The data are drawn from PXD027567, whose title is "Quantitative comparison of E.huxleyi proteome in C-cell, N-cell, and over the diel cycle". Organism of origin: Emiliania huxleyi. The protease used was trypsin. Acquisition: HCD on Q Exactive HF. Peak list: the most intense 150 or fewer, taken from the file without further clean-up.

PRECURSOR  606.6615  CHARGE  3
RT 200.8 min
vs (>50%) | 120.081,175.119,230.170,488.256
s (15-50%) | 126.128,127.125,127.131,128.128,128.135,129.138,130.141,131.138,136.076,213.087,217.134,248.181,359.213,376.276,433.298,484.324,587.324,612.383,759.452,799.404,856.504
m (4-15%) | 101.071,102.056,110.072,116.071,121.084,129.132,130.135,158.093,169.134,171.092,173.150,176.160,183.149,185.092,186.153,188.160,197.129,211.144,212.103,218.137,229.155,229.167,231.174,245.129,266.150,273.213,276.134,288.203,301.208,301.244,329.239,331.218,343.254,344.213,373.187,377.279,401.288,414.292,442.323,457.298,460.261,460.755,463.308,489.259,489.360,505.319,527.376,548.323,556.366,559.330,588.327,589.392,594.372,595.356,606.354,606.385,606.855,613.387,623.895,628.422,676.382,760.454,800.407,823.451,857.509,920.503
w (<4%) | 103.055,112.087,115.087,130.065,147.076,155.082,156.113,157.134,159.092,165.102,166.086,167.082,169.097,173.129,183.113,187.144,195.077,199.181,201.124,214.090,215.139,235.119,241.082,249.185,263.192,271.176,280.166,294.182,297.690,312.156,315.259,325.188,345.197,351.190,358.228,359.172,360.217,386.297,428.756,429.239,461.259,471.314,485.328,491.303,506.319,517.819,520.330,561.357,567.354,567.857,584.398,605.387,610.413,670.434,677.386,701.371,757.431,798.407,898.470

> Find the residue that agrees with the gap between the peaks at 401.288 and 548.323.
Gap 147.035: methionine (M) with oxidation, residue mass 147.035.

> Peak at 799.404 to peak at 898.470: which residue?
The gap is 99.066, which matches valine (V), residue mass 99.068.

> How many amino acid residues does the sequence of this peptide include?
Residues: 13.

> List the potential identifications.
[+229.1629]-EEVPDVPFQM[+15.9949]LLR
ID confidence: 99%

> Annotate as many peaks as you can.
101.071 = imm. Q | 102.056 = imm. E | 112.087 = imm. R-NH3 | 120.081 = imm. F | 121.084 = imm. F 13C | 126.128 = tag reporter | 127.125 = tag reporter | 127.131 = tag reporter | 128.128 = tag reporter | 128.135 = tag reporter | 129.132 = tag reporter | 129.138 = tag reporter | 130.135 = tag reporter | 130.141 = tag reporter | 131.138 = tag reporter | 158.093 = y1-NH3 | 175.119 = y1 | 230.170 = intact tag | 231.174 = intact tag 13C | 266.150 = y4-NH3^2+ | 271.176 = y2-NH3 | 288.203 = y2 | 312.156 = internal-VPD | 331.218 = a1 | 359.213 = b1 | 360.217 = b1 13C | 373.187 = internal-PFQ | 401.288 = y3 | 428.756 = y7-CH4SO^2+ | 460.261 = a2 | 460.755 = y7^2+ | 461.259 = y7^2+ 13C | 484.324 = y4-CH4SO | 485.328 = y4-CH4SO 13C | 488.256 = b2 | 489.259 = b2 13C | 548.323 = y4 | 559.330 = a3 | 587.324 = b3 | 588.327 = b3 13C | 612.383 = y5-CH4SO | 613.387 = y5-CH4SO 13C | 676.382 = y5 | 677.386 = y5 13C | 759.452 = y6-CH4SO | 760.454 = y6-CH4SO 13C | 799.404 = b5 | 800.407 = b5 13C | 823.451 = y6 | 856.504 = y7-CH4SO | 857.509 = y7-CH4SO 13C | 898.470 = b6 | 920.503 = y7

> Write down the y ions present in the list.
y1, y2, y3, y4, y5, y6 and y7.

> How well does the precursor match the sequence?
The error is +1.7 ppm, given a calculated m/z of 606.6605.

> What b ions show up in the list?
b1, b2, b3, b5 and b6.